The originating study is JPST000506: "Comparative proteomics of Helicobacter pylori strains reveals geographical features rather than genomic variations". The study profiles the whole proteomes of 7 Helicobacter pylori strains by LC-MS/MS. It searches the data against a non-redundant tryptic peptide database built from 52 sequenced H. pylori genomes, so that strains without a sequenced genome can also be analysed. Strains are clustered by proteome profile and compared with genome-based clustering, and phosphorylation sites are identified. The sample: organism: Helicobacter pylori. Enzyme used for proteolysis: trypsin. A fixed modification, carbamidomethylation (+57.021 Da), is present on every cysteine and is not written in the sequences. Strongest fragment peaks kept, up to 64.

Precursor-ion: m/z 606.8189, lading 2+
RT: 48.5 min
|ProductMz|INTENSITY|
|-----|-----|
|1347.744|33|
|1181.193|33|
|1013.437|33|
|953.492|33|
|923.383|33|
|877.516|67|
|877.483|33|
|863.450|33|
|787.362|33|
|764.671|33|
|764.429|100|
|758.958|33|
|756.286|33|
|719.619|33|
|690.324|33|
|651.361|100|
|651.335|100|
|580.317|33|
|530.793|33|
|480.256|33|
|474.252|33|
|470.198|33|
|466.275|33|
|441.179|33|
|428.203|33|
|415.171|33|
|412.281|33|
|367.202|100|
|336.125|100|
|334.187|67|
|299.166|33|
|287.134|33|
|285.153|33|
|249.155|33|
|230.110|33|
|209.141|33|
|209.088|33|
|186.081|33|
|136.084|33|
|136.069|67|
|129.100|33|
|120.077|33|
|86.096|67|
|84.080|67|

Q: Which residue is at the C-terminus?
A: Lysine (K).

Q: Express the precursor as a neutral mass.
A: 1211.623 Da, found by subtracting 1.00728 from the m/z and multiplying the difference by 2.

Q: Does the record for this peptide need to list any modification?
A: No, none.

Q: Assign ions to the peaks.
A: y3 +YGK at 367.202; y4 +V at 466.275; y5 +N at 580.317; y6 +A at 651.335; y7 +I at 764.429; y8 +L at 877.516; b3 +DGY at 336.125; immonium L/I at 86.096

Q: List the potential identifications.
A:
  DGYLIANVYGK (confidence 99%)